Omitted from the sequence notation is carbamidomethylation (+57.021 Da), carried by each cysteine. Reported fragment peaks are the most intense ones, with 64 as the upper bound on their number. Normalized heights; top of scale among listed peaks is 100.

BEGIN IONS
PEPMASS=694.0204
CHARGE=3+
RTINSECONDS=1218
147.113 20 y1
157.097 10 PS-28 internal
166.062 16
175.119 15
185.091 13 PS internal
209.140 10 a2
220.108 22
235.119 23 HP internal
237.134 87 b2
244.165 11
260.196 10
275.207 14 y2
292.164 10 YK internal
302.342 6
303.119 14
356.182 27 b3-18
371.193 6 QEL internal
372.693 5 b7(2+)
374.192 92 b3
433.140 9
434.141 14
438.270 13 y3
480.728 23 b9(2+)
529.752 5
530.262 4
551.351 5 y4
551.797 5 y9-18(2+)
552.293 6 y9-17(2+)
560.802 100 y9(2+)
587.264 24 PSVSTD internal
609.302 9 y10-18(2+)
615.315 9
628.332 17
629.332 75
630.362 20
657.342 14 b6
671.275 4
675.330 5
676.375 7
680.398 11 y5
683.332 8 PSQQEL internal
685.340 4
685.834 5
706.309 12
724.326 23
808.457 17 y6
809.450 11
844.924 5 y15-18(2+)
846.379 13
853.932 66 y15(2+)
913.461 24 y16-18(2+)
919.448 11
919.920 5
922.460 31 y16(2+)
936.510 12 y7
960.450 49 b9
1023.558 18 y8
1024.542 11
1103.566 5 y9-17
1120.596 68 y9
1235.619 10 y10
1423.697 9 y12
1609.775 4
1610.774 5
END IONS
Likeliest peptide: VHHPSVSTDPSQQELYKK
Est. probability: 99%
PTMs: none
Chemical formula: C91H142N26O30
Calculated monoisotopic mass: 2079.0385 Da
Mass error: +0.4 ppm
Bond coverage: 14 of 17
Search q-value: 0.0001
Measured neutral mass: 2079.039 Da

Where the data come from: Digestion was done with trypsin.